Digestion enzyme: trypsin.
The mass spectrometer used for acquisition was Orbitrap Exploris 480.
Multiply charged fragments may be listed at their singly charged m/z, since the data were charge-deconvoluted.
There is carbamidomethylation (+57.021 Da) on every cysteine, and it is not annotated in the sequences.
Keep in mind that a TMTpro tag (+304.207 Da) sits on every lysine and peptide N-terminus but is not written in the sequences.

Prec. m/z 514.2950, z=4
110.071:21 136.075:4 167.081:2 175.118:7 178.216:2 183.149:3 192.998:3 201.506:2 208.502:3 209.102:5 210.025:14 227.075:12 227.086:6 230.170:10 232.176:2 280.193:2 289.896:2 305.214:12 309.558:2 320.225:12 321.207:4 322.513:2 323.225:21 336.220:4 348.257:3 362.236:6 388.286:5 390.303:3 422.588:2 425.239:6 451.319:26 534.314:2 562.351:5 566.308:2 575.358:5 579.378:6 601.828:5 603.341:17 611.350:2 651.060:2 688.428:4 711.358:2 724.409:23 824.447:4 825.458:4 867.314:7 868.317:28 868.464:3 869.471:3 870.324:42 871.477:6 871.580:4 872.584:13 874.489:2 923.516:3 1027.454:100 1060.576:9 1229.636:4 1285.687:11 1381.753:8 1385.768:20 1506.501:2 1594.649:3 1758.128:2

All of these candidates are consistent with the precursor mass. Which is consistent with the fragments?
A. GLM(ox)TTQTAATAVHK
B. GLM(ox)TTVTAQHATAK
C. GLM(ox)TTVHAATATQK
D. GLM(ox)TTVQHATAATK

Option C, GLM(ox)TTVHAATATQK. b and y ions with a match: 3 for A, 4 for B, 8 for C and 4 for D.

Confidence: 0.99
Ions assigned:
110.071  imm(H)
305.214  tag ion
362.236  b1
451.319  y1
562.351  y2-NH3
566.308  b8++
579.378  y2
601.828  b9++
824.447  b5
923.516  b6
1060.576  b7
1285.687  b10-H2O